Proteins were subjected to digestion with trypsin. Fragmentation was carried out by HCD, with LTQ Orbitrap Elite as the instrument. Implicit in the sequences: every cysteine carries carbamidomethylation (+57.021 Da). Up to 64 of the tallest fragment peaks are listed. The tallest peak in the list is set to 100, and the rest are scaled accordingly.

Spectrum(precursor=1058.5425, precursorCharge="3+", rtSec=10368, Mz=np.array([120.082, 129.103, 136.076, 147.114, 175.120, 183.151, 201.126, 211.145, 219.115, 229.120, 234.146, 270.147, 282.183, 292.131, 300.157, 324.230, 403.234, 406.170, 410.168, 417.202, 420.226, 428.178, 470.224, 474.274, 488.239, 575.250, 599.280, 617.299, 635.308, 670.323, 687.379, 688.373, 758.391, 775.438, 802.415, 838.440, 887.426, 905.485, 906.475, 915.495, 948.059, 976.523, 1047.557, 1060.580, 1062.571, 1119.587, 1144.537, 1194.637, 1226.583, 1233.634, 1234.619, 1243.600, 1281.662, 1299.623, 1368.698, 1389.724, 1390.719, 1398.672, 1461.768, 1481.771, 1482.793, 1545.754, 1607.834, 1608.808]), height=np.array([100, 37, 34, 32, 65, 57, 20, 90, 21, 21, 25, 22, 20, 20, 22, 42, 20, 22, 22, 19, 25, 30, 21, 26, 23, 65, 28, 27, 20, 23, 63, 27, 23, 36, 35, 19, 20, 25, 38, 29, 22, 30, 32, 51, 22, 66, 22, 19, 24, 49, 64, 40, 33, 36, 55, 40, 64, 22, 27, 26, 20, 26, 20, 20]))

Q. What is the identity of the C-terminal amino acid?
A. Arginine, R.

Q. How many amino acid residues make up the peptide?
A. It has 29 residues.

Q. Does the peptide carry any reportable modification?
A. No modification to report.

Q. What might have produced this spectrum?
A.
* QYNPLAAEEQVPLIFAGVNGFLDNVALDR (0.90)

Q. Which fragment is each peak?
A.
175.120  y1
403.234  y3
474.274  y4
687.379  y6
802.415  y7
915.495  y8
1062.571  y9
1119.587  y10
1233.634  y11
1389.724  y13
1607.834  y15
292.131  b2
406.170  b3
758.391  b7
887.426  b8
1144.537  b10
1243.600  b11
599.280  b5-NH3
670.323  b6-NH3
1226.583  b11-NH3
282.183  internal-PLA
300.157  internal-ALD
324.230  internal-PLI
120.082  immonium F
136.076  immonium Y
1390.719  y13 isotope

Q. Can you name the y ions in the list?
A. y1, y3, y4, y6, y7, y8, y9, y10, y11, y13 and y15.

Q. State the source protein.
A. ATP synthase subunit alpha (ATP1, A0A1D8PDC4), residues 470 to 498.

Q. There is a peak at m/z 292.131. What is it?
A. It is b2 at m/z 292.131: the first 2 residues (QY), charge 1+.